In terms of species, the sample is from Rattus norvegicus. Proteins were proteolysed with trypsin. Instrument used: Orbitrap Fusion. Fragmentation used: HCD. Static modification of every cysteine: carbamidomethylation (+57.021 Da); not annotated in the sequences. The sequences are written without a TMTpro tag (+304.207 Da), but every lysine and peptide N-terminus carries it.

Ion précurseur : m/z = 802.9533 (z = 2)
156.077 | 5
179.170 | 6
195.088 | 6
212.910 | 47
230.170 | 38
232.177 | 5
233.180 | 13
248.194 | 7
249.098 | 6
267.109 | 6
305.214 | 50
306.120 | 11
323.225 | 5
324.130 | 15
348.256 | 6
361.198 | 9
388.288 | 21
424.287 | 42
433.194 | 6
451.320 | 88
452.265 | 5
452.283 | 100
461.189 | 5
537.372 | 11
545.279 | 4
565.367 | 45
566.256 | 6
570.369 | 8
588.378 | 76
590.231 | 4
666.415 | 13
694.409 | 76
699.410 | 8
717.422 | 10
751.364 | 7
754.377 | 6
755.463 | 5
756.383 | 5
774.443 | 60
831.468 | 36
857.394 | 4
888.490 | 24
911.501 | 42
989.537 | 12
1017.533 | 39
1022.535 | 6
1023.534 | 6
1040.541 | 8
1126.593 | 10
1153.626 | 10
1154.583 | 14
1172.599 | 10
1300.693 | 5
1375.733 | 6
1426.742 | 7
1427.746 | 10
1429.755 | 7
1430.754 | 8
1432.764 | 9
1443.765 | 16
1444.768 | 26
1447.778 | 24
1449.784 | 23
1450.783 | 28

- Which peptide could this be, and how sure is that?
  1. FLEHGEHK (0.99)

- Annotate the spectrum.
  y1 (451.320) | y2 (588.378) | y3 (717.422) | y4 (774.443) | y5 (911.501) | y6 (1040.541) | y7 (1153.626) | b1 (452.283) | b2 (565.367) | b3 (694.409) | b4 (831.468) | b5 (888.490) | b6 (1017.533) | b7 (1154.583) | y2-18 (570.369) | y3-18 (699.410) | y6-18 (1022.535) | a1 (424.287) | a2 (537.372) | a3 (666.415) | a6 (989.537) | a7 (1126.593) | HG internal (195.088) | EH-18 internal (249.098) | EH internal (267.109) | EHG-18 internal (306.120) | EHG internal (324.130) | HGEH internal (461.189) | whole tag (305.214) | y6-18 isotope (1023.534)